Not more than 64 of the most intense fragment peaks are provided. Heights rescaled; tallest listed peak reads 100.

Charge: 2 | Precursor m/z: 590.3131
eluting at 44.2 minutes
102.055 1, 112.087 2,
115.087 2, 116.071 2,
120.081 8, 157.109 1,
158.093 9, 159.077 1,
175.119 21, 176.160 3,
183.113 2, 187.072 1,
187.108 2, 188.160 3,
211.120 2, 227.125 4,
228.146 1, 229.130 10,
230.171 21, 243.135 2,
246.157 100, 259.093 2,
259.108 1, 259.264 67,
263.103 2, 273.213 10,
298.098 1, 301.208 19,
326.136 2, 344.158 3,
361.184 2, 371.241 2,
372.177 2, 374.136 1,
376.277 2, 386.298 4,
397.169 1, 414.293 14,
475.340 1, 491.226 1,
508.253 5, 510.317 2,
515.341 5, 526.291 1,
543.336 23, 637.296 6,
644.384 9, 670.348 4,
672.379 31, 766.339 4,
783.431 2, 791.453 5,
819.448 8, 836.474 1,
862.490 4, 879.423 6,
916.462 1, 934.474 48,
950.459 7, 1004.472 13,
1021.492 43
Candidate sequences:
1) [+229.1629]-ALEEFDAR, 99%
Mods: a TMT 6/10/11-plex tag on the N-terminus; Formula: C49[13C]4H83N12[15N]O17; Theoretical neutral mass: 1178.6134 Da; Error: -1.5 ppm; Explained intensity: 69%; Protein: Phosphopentomutase (drm, P46353); Taxon: Bacillus subtilis; Precursor neutral mass: 1178.612 Da; Order not fixed by the main ion series: none
Fragment ions:
102.055 1 [imm E], 112.087 2 [imm R-17],
115.087 2 [?], 116.071 2 [?],
120.081 8 [imm F], 157.109 1 [y1-18],
158.093 9 [y1-17], 159.077 1 [int DA-28],
175.119 21 [y1], 176.160 3 [?],
183.113 2 [?], 187.072 1 [int DA],
187.108 2 [?], 188.160 3 [?],
211.120 2 [?], 227.125 4 [?],
228.146 1 [y2-18], 229.130 10 [y2-17],
230.171 21 [cleaved tag], 243.135 2 [int LE],
246.157 100 [y2], 259.093 2 [int EE],
259.108 1 [?], 259.264 67 [?],
263.103 2 [int FD], 273.213 10 [a1],
298.098 1 [?], 301.208 19 [b1],
326.136 2 [?], 344.158 3 [y3-17],
361.184 2 [y3], 371.241 2 [?],
372.177 2 [int LEE], 374.136 1 [?],
376.277 2 [?], 386.298 4 [a2],
397.169 1 [?], 414.293 14 [b2],
475.340 1 [?], 491.226 1 [y4-17],
508.253 5 [y4], 510.317 2 [?],
515.341 5 [a3], 526.291 1 [?],
543.336 23 [b3], 637.296 6 [y5],
644.384 9 [a4], 670.348 4 [?],
672.379 31 [b4], 766.339 4 [y6],
783.431 2 [?], 791.453 5 [a5],
819.448 8 [b5], 836.474 1 [?],
862.490 4 [?], 879.423 6 [y7],
916.462 1 [b6-18], 934.474 48 [b6],
950.459 7 [?], 1004.472 13 [?],
1021.492 43 [?]

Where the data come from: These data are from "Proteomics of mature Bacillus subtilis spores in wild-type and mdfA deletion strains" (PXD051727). The sample derives from Bacillus subtilis PY79. Experimental condition: strain: PY79; material: mature spores; extract: high pH reversed-phase peptide fraction; fraction: 1. Digestion: trypsin. The mass spectrometer was Orbitrap Fusion.